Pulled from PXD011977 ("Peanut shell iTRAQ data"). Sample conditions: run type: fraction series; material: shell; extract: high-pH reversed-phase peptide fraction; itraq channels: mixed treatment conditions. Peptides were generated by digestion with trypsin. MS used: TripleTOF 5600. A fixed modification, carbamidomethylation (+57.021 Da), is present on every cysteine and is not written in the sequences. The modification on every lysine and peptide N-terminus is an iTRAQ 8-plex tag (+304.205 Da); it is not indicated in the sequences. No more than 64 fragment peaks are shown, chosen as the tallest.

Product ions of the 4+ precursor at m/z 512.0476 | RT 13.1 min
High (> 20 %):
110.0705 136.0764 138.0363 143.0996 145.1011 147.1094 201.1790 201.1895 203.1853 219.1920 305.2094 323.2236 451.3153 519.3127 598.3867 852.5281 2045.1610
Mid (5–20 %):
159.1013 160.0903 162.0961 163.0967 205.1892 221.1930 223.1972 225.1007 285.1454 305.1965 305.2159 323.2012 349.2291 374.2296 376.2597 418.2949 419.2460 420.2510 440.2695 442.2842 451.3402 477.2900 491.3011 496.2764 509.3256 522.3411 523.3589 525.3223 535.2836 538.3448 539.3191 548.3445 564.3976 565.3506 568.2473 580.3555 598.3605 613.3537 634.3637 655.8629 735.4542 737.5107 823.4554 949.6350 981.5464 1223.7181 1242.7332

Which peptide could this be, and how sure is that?
KDEIESHFK (high)

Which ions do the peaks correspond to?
{"451.3153": "y1 +K", "598.3867": "y2 +F", "735.4542": "y3 +H", "737.5107": "b1 +K", "852.5281": "b2 +D", "491.3011": "b3^2 +E", "1223.7181": "b5 +IE", "655.8629": "b6^2 +S", "539.3191": "b4-NH3^2", "110.0705": "imm. H", "305.2094": "cleaved tag"}

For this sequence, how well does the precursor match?
The mass error is -5.3 ppm, as the calculated m/z is 512.0503.

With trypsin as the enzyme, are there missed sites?
Missed sites: 1, after K1.

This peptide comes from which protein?
DnaJ homolog subfamily C member (Ahy_B04g069245, A0A444ZC28), residues 145 to 153; number of other genes with the same peptide: 1.